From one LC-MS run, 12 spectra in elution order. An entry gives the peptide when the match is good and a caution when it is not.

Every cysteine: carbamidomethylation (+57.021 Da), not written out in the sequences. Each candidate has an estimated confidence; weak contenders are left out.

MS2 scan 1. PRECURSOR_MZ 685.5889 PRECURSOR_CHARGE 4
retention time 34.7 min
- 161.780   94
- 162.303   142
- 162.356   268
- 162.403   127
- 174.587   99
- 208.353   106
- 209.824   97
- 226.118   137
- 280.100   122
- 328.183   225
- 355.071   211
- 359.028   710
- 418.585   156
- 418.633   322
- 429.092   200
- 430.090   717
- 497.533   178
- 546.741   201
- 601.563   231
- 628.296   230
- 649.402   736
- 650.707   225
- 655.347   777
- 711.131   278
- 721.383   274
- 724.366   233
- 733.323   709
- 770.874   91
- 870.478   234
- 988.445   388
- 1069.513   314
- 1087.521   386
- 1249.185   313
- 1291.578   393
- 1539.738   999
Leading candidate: [-17.0265]-QTPQHGTPASVITITHHKS[+79.9663]PPASQR
Estimated probability: 0.70
Could also be: [-17.0265]-QTPQHGTPASVIT[+79.9663]ITHHKSPPASQR, probability 0.10; [-17.0265]-QTPQHGTPASVITIT[+79.9663]HHKSPPASQR, probability 0.10
The doubt is over which residue is modified.
Observed mass: 2738.326 Da
Fragment annotation, taking the likeliest candidate: y6 at 655.347 | y6 2+ at 328.183 | y13 at 1539.738 | b7 at 733.323 | b10 at 988.445 | b11 at 1087.521 | y7-H3PO4 at 724.366 | y13-H3PO4 2+ at 721.383 | b11-H2O at 1069.513

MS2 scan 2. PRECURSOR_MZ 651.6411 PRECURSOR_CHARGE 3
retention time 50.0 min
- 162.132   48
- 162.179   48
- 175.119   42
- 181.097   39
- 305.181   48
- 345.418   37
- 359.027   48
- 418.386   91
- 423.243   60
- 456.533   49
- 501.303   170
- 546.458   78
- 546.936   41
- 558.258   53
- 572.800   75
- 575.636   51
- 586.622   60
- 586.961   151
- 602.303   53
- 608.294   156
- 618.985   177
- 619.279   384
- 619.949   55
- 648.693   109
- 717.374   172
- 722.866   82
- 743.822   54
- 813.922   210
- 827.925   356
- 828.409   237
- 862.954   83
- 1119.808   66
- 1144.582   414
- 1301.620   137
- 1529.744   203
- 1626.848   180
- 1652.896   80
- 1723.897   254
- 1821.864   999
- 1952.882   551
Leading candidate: MPS[+79.9663]ITQAPSDKSEPVSAK
Estimated probability: 0.85
Molecular formula: C79H134N21O32PS
Bond coverage: 7 of 17
Observed mass: 1951.901 Da
Fragment annotation: y3 at 305.181 | y5 at 501.303 | y7 at 717.374 | y8 2+ at 423.243 | y11 at 1144.582 | y11 2+ at 572.800 | y14 2+ at 722.866 | y17 at 1821.864 | y16-H3PO4 at 1626.848 | y16-H3PO4 2+ at 813.922 | y17-H3PO4 at 1723.897 | prec-H3PO4 3+ at 618.985

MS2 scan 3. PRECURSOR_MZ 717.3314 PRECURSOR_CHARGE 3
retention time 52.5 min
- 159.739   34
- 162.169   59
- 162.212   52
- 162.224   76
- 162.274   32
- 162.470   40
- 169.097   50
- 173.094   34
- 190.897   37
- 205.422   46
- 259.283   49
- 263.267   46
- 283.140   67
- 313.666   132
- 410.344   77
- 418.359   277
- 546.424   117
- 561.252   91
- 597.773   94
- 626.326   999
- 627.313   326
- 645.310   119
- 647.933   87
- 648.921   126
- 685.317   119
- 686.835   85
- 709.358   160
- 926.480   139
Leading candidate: EQHIHPALCGSLT[+79.9663]PPQER
Estimated probability: 0.55
Could also be: EQHIHPALCGS[+79.9663]LTPPQER, probability 0.05
The doubt is over which residue is modified.
Observed mass: 2148.972 Da
Fragment annotation, taking the likeliest candidate: y5 at 626.326 | y5 2+ at 313.666 | b5 at 645.310 | b8 at 926.480 | y6-H3PO4 at 709.358 | int PA at 169.097

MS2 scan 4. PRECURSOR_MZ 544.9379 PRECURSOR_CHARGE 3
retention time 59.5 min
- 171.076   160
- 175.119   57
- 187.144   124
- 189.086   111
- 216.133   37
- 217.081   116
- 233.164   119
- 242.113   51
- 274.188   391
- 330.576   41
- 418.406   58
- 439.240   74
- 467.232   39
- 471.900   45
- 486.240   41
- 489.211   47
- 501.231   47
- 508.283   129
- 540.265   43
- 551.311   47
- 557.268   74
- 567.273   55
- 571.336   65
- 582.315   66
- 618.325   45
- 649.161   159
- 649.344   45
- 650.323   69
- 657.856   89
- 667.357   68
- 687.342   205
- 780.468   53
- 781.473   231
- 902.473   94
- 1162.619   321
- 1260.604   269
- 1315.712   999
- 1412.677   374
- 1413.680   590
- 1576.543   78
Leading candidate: ASTIFLSKS[+79.9663]QTDVR
Estimated probability: 0.60
Could also be: ASTIFLS[+79.9663]KSQTDVR, probability 0.35; ASTIFLSKSQT[+79.9663]DVR, probability 0.05
The doubt is over which residue is modified.
Observed mass: 1631.792 Da
Fragment annotation, taking the likeliest candidate: y1 at 175.119 | y2 at 274.188 | y5 at 618.325 | y9 2+ at 557.268 | y10 at 1260.604 | y11 2+ at 687.342 | y8-H3PO4 at 902.473 | y9-H3PO4 2+ at 508.283 | y10-H3PO4 at 1162.619 | b3-H2O at 242.113

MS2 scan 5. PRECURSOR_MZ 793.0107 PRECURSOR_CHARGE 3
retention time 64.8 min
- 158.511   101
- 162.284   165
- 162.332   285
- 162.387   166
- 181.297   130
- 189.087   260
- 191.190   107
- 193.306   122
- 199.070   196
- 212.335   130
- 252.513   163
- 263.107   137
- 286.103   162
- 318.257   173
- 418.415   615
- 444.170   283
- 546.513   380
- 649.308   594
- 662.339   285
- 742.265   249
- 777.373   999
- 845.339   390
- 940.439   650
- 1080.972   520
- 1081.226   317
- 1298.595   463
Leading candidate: DTSSAIISHS[+79.9663]PSSSYDTSVEAR
Estimated probability: 0.65
Could also be: DTSSAIIS[+79.9663]HSPSSSYDTSVEAR, probability 0.15
The doubt is over which residue is modified.
Observed mass: 2376.010 Da
Fragment annotation, taking the likeliest candidate: y6 at 662.339 | y7 at 777.373 | y8 at 940.439 | y12 at 1298.595 | y15 2+ at 845.339 | y20 2+ at 1080.972 | b2-H2O at 199.070 | b3-H2O at 286.103 | b5-H2O at 444.170 | a2 at 189.087

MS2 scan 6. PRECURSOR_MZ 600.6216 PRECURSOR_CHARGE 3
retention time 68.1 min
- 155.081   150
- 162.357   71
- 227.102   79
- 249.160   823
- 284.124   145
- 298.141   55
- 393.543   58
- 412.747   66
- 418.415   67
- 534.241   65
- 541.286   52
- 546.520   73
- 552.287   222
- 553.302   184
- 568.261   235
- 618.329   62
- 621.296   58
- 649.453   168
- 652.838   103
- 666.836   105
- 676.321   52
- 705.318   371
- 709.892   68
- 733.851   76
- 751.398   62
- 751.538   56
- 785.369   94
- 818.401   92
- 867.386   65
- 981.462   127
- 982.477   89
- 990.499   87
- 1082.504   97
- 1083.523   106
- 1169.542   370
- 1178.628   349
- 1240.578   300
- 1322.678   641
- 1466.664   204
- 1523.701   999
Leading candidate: YLGPEASTYIHYEEK
Estimated probability: 0.99
Molecular formula: C83H118N18O27
Bond coverage: 9 of 14
Observed mass: 1798.843 Da
Fragment annotation: y4 at 568.261 | y5 at 705.318 | y6 at 818.401 | y7 at 981.462 | y8 at 1082.504 | y9 at 1169.542 | y10 at 1240.578 | y12 at 1466.664 | y12 2+ at 733.851 | y13 at 1523.701 | y11-H2O 2+ at 676.321 | a2 at 249.160 | int GP at 155.081 | int PE at 227.102 | int GPE at 284.124 | int PEA at 298.141

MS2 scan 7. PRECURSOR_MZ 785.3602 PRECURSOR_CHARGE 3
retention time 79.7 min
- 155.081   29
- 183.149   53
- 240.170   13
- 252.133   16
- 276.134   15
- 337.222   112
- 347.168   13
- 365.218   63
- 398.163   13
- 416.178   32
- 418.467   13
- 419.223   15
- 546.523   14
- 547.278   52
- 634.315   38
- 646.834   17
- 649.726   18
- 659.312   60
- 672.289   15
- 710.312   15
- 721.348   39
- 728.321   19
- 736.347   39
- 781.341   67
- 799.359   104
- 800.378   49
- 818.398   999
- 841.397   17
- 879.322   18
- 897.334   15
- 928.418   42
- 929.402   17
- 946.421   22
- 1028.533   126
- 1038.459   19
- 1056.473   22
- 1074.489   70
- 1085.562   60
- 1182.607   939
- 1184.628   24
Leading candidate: SASTS[+79.9663]PSQAFQPGPIPSSGAGSQK
Estimated probability: 0.55
Could also be: S[+79.9663]ASTSPSQAFQPGPIPSSGAGSQK, probability 0.15; SAS[+79.9663]TSPSQAFQPGPIPSSGAGSQK, probability 0.10; SASTSPS[+79.9663]QAFQPGPIPSSGAGSQK, probability 0.10
The doubt is over which residue is modified.
Observed mass: 2353.059 Da
Fragment annotation, taking the likeliest candidate: y4 at 419.223 | y6 at 547.278 | y7 at 634.315 | y8 at 721.348 | y9 at 818.398 | y11 at 1028.533 | y12 at 1085.562 | y13 at 1182.607 | b9 at 897.334 | y14-H2O 2+ at 646.834 | b5-H3PO4 at 416.178 | b8-H3PO4 at 728.321 | b9-H3PO4 at 799.359 | b9-H2O at 879.322 | b10-H3PO4 at 946.421 | b11-H3PO4 at 1074.489 | int PG at 155.081 | int PGP at 252.133 | int FQ at 276.134 | int QAF at 347.168 | int PGPI at 365.218 | int PSQAFQ at 659.312

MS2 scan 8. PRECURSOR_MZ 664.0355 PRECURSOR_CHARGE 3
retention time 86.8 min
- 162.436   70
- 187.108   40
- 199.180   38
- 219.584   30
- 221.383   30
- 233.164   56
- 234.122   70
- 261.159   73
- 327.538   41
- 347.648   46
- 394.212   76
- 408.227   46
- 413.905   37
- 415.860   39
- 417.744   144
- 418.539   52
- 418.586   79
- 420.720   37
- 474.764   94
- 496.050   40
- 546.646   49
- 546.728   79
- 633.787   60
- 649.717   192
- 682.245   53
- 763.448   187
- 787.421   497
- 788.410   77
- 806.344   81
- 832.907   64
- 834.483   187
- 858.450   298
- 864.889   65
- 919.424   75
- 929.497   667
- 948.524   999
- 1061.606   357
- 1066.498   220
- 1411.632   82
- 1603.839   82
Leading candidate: IRPLPADANIAAPSVDELK
Estimated probability: 0.90
Molecular formula: C88H148N24O28
Bond coverage: 6 of 18
Observed mass: 1989.085 Da
Fragment annotation: y7 at 787.421 | y7 2+ at 394.212 | y8 at 858.450 | y9 at 929.497 | b7 at 763.448 | b8 at 834.483 | b8 2+ at 417.744 | b9 at 948.524 | b9 2+ at 474.764 | b10 at 1061.606 | y8-H2O 2+ at 420.720 | int SV at 187.108

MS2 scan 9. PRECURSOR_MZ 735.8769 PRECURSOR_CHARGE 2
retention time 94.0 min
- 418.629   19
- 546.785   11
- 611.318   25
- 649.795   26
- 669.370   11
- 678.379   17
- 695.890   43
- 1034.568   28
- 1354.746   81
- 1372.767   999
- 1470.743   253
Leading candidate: RIS[+79.9663]SLLQSPSFR
Estimated probability: 0.40
Could also be: RISSLLQS[+79.9663]PSFR, probability 0.15
The doubt is over which residue is modified.
Observed mass: 1469.739 Da
Fragment annotation, taking the likeliest candidate: y9 at 1034.568 | prec at 1470.743

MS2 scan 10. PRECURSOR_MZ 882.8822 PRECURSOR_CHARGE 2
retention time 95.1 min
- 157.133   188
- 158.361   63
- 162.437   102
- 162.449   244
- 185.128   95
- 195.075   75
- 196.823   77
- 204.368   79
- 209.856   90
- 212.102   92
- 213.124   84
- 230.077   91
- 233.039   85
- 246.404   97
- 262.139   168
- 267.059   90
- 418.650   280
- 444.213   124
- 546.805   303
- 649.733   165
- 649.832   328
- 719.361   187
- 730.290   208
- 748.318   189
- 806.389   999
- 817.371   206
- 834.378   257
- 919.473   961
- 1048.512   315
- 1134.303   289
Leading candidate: ALS[+79.9663]DSYELSTDLQDK
Estimated probability: 0.45
Could also be: ALSDS[+79.9663]YELSTDLQDK, probability 0.45
The doubt is over which residue is modified.
Observed mass: 1763.750 Da
Fragment annotation, taking the likeliest candidate: y2 at 262.139 | y6 at 719.361 | y7 at 806.389 | y8 at 919.473 | y9 at 1048.512 | b2 at 185.128 | b7-H3PO4 at 748.318 | a2 at 157.133

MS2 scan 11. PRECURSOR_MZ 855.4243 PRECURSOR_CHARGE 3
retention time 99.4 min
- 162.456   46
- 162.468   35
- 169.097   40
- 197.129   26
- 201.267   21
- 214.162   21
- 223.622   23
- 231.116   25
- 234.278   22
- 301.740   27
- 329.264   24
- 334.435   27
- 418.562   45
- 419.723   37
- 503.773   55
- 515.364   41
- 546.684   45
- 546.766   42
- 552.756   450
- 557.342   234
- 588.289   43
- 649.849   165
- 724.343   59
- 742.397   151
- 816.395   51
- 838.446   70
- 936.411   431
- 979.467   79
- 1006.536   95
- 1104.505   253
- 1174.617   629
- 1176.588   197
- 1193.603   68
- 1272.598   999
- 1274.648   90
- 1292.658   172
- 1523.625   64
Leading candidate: KISQMNNYLTVPAPAPDS[+79.9663]PTIAR
Estimated probability: 0.90
Molecular formula: C109H179N30O37PS
Bond coverage: 8 of 22
Observed mass: 2563.251 Da
Fragment annotation: y5 at 557.342 | y6 at 724.343 | y8 at 936.411 | y10 at 1104.505 | y10 2+ at 552.756 | y12 at 1272.598 | b7 at 816.395 | b8 at 979.467 | b10 at 1193.603 | b11 at 1292.658 | y8-H3PO4 at 838.446 | y8-H3PO4 2+ at 419.723 | y10-H3PO4 at 1006.536 | y10-H3PO4 2+ at 503.773 | y12-H3PO4 at 1174.617 | b10-NH3 at 1176.588 | b10-H2O 2+ at 588.289 | b11-H2O at 1274.648 | int PA at 169.097 | int VP at 197.129

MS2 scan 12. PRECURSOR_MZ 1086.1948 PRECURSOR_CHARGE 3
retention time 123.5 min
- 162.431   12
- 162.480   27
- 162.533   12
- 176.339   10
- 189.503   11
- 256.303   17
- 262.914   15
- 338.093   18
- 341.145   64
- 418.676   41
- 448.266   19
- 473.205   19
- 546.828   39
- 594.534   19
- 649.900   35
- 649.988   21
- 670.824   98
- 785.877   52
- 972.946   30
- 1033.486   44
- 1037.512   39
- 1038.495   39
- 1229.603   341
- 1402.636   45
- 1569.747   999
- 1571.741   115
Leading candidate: IPHLQYEVGSYDVSVPDQPVSFDAIHGMR
Estimated probability: 0.60
Observed mass: 3255.563 Da
Fragment annotation: y9 at 1033.486 | y11 at 1229.603 | y14 at 1569.747 | b12 at 1402.636 | y12-NH3 2+ at 670.824 | b14-NH3 at 1571.741 | b14-H2O 2+ at 785.877 | int PDQ at 341.145

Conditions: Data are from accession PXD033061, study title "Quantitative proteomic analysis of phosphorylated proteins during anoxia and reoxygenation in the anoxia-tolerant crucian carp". The sample is from Carassius carassius. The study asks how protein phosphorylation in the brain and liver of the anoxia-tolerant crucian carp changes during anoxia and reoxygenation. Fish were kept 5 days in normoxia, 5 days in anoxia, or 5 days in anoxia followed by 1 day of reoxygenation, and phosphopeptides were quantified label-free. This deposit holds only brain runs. Brain tissue lysed, acetone-precipitated, reduced, alkylated and trypsin-digested; phosphopeptides enriched on TiO2; nano-LC C18 50 cm, 180 min gradient; Q Exactive data-dependent top-10 HCD, label-free quantitation. The sample: material: brain; extract: phosphopeptides (TiO2 enrichment). Peptides were generated by digestion with trypsin. Instrument used: Q Exactive.